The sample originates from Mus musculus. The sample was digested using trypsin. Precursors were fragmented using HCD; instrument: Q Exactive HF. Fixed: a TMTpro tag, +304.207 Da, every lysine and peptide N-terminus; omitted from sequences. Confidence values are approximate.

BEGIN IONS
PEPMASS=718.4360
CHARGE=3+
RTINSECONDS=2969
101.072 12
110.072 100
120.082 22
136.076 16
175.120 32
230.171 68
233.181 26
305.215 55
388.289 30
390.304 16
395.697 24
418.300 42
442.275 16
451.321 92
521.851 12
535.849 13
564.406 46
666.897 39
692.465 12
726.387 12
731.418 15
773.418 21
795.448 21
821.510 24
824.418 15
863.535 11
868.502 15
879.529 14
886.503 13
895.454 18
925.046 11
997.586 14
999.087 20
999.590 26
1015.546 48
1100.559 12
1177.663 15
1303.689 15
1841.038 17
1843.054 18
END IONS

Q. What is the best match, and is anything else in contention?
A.
#1 IKGYFDEQLK, probability 99%

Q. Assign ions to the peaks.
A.
imm Q: 101.072
imm F: 120.082
imm Y: 136.076
whole tag: 305.215
a1+: 390.304
b1+: 418.300
y1+: 451.321
b4++: 535.849
y2+: 564.406
b6++: 666.897
y3+: 692.465
b7++: 731.418
b8++: 795.448
y4+: 821.510
y9++: 868.502
y8+: 1303.689

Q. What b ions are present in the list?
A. b1, b4, b6, b7 and b8.

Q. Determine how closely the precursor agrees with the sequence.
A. Using the theoretical m/z of 718.4311, one obtains an error of +6.9 ppm.